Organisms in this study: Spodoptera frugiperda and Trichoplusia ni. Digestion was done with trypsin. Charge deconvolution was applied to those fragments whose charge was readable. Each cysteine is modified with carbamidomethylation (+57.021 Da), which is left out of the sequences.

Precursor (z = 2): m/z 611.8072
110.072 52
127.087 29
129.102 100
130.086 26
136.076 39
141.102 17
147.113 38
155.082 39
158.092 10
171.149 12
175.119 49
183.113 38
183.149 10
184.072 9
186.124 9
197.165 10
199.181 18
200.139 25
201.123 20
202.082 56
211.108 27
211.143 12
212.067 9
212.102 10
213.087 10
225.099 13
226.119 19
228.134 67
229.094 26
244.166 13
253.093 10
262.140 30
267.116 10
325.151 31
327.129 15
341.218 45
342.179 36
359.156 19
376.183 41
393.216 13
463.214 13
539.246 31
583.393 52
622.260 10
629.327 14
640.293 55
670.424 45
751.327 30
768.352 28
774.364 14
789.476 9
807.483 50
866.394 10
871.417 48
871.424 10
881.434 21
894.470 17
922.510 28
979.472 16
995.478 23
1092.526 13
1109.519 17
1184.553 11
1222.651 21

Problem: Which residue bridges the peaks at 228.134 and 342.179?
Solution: For a gap of 114.045, the match is asparagine (N), with residue mass 114.043.

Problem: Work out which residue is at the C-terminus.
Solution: It is lysine (K).

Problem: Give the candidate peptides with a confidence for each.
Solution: INNLQTYNDK [firm, 99%]

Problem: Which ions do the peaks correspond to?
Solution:
y1-H2O	129.102
y1-NH3	130.086
Y immonium	136.076
y1	147.113
a2	200.139
b2-NH3	211.108
b2	228.134
y2	262.140
b3-NH3	325.151
b3	342.179
y3-NH3	359.156
y3	376.183
y4	539.246
y5	640.293
y6-NH3	751.327
y6	768.352
y7	881.434
y8	995.478
y9	1109.519